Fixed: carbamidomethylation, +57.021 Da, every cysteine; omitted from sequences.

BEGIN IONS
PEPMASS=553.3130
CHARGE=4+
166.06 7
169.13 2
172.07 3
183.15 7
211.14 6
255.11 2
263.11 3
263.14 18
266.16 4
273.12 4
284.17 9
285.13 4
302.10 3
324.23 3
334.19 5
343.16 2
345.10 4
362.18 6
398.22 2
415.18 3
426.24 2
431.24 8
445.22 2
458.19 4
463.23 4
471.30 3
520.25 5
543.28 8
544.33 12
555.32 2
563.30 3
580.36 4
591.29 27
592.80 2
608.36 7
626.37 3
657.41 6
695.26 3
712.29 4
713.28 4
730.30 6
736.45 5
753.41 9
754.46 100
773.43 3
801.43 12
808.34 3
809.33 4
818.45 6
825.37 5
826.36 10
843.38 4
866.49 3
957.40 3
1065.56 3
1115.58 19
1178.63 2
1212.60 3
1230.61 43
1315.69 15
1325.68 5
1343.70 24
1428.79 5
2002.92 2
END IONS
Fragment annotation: 284.17 is y2 +HK, 431.24 is y3 +F, 544.33 is y4 +I, 657.41 is y5 +L, 754.46 is y6 +P, 166.06 is b1 +[Formyl]-H, 263.11 is b2 +P, 362.18 is b3 +V, 463.23 is b4 +T, 520.25 is b5 +G, 591.29 is b6 +A, 801.43 is b8 +PL, 1115.58 is b11 +KGE, 1230.61 is b12 +D, 1343.70 is b13 +L, 266.16 is y2-H2O, 445.22 is b4-H2O, 1212.60 is b12-H2O, 1325.68 is b13-H2O, 334.19 is a3, 563.30 is a6, 773.43 is a8, 1315.69 is a13, 183.15 is internal PL-CO, 211.14 is internal PL, 285.13 is internal FH, 302.10 is internal GED, 324.23 is internal LIP, 398.22 is internal IFH, 415.18 is internal GEDL, 426.24 is internal PVTGA, 471.30 is internal PLIF, 608.36 is internal PLIFH
Shortlist: {"[Formyl]-HPVTGAPLKGEDLIPLIFHK": 0.90}
Mods: formylation on the N-terminus
Elemental formula: C104H164N26O27
Monoisotopic mass: 2209.2259 Da
Precursor mass error: -1.4 ppm
Bonds covered: 15 of 19
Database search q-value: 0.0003
Measured neutral mass: 2209.223 Da

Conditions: In terms of species, the sample is from Arabidopsis thaliana. Recorded for this sample: strain: Col-0; material: root; treatment: biotin 150 µM, 1 h; extract: streptavidin pull-down of biotinylated proteins. Proteins were subjected to digestion with trypsin. Instrument | Q Exactive HF. The peak lists were processed by MaxQuant, which moves fragments of known charge to their 1+ m/z.